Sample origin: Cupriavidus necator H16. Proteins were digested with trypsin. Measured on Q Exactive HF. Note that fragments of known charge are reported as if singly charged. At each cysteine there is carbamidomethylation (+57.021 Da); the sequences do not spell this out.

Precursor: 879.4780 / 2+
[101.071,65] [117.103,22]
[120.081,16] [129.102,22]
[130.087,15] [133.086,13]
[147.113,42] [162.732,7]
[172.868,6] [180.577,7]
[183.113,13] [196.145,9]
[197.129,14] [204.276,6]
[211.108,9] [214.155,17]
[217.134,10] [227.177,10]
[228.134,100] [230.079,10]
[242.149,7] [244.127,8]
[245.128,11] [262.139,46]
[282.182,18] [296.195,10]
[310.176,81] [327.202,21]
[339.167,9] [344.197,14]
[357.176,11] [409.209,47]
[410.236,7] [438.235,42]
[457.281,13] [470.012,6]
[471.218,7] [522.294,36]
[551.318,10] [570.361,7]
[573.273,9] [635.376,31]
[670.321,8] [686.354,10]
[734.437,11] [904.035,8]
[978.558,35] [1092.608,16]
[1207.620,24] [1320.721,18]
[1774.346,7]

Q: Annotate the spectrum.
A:
- 147.113: y1
- 262.139: y2
- 409.209: y3
- 522.294: y4
- 635.376: y5
- 978.558: y8
- 1092.608: y9
- 1320.721: y11
- 211.108: b2
- 310.176: b3
- 438.235: b4
- 551.318: b5
- 129.102: y1-H2O
- 130.087: y1-NH3
- 244.127: y2-H2O
- 183.113: a2
- 282.182: a3
- 410.236: a4
- 214.155: int. QL-CO
- 217.134: int. PF-CO
- 227.177: int. LL
- 228.134: int. VQ
- 230.079: int. DN
- 242.149: int. QL
- 245.128: int. PF
- 327.202: int. VVQ
- 344.197: int. PFV
- 357.176: int. QLD
- 457.281: int. PFVL
- 471.218: int. QLDN
- 570.361: int. PFVLL
- 101.071: Imm-Q
- 120.081: Imm-F

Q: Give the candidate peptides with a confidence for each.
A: [Gln->pyro-Glu]-QVVQLDNPFVLLFDK [very high]

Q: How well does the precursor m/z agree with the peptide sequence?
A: The deviation from the calculated m/z of 879.4773 is +0.8 ppm.

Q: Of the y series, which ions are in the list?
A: y1, y2, y3, y4, y5, y8, y9 and y11.

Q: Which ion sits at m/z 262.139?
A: mz=262.139; ion=y2; description=the last 2 residues (DK), charge 1+

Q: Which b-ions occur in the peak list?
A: b2, b3, b4 and b5.